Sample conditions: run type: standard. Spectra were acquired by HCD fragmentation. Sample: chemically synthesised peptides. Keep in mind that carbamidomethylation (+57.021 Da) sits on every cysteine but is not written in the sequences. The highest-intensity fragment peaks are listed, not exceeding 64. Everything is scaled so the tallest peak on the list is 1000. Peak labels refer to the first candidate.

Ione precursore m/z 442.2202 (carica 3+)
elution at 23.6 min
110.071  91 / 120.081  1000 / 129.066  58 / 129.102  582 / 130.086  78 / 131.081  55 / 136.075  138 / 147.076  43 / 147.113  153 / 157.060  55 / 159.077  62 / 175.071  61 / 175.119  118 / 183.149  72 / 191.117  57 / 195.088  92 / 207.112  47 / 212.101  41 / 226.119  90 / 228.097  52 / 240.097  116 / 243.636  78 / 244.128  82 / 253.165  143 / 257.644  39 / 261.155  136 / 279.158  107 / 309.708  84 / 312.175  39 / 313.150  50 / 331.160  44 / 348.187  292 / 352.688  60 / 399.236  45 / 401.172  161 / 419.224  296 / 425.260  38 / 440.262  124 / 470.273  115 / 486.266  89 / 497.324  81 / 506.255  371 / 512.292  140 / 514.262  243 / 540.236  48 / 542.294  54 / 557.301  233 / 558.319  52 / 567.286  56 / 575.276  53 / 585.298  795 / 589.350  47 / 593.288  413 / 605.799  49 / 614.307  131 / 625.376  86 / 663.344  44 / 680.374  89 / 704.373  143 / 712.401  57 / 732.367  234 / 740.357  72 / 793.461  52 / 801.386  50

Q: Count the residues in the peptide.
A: Residues: 12.

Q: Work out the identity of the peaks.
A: 120.081 [Imm-F], 129.102 [y1-H2O], 130.086 [y1-NH3], 131.081 [y2++], 147.076 [internal SS-CO], 147.113 [y1], 157.060 [internal SS-H2O], 159.077 [internal SA], 175.071 [internal SS], 244.128 [y2-NH3], 261.155 [y2], 331.160 [y3-NH3], 348.187 [y3], 399.236 [internal ERL], 419.224 [y4], 470.273 [internal ERLA], 486.266 [a4], 506.255 [y5], 514.262 [b4], 557.301 [a5], 567.286 [b5-H2O], 575.276 [y6-H2O], 585.298 [b5], 593.288 [y6], 704.373 [a6], 732.367 [b6], 740.357 [y7], 801.386 [b7-H2O]

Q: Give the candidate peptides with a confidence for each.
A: DERLAFSSASNK
Posterior probability: 99%

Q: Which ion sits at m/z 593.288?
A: The signal at m/z 593.288 is annotated y6: the last 6 residues (SSASNK), charge 1+.

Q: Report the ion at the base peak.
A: Identity of m/z 120.081: Imm-F - the immonium ion of phenylalanine.

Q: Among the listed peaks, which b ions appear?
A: b4, b5 and b6.